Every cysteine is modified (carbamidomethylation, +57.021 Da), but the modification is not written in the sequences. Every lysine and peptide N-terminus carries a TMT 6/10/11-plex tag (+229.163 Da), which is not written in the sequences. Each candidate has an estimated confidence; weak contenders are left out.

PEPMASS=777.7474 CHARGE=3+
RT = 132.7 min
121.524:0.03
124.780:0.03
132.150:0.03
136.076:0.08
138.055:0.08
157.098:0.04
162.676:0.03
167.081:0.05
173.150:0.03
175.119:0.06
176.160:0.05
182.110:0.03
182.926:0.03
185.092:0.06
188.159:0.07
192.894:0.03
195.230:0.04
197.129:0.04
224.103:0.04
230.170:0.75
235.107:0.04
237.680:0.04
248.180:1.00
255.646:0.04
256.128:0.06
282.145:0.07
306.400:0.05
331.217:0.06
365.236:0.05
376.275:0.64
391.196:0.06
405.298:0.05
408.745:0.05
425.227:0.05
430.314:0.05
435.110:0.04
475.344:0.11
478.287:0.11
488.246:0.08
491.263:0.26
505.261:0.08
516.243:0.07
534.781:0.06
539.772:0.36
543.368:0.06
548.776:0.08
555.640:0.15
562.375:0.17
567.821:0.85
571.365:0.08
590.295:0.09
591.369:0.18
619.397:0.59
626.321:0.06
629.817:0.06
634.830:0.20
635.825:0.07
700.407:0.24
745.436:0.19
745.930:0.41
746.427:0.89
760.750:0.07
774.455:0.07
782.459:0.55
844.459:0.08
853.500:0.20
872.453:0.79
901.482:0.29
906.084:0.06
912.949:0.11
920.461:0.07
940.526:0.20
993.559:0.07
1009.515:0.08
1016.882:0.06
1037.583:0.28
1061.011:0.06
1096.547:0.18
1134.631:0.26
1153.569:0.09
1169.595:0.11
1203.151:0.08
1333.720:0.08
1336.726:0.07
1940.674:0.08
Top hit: LS[Formyl]LEGDHSTPPSAYGSVK
Est. probability: 85%
PTMs: formylation on S2; Chemical formula: C97[13C]8H165N23[15N]2O34; Theoretical neutral mass: 2330.2160 Da; Matched intensity: 54%; Cleavages seen: 14 of 17; Order taken from the database: L1-L3, G5-D6
Ions assigned: 136.076 is imm(Y); 157.098 is internal-PS-CO; 167.081 is internal-PS-H2O; 185.092 is internal-PS; 230.170 is intact tag; 235.107 is internal-AY; 256.128 is internal-PSA; 282.145 is internal-PPS; 376.275 is y1; 475.344 is y2; 505.261 is b7²⁺; 516.243 is internal-PPSAY; 539.772 is b8-H2O²⁺; 543.368 is a3; 548.776 is b8²⁺; 562.375 is y3; 567.821 is y9²⁺; 571.365 is b3; 590.295 is b9-H2O²⁺; 619.397 is y4; 700.407 is b4; 782.459 is y5; 844.459 is a6; 853.500 is y6; 872.453 is b6; 940.526 is y7; 1009.515 is b7; 1037.583 is y8; 1096.547 is b8; 1134.631 is y9

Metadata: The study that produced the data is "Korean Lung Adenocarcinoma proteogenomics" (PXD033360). Origin (species): Homo sapiens. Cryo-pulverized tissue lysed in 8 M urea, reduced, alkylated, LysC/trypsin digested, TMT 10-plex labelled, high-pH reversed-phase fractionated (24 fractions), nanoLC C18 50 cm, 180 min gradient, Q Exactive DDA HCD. The sample: material: lung tissue; clinical group: never-smoker lung adenocarcinoma without EGFR or ALK alteration; extract: tryptic peptides, high-pH reversed-phase fraction, global proteome; fraction: 20. The enzyme used for digestion was trypsin. Spectra from Q Exactive, fragmentation method HCD.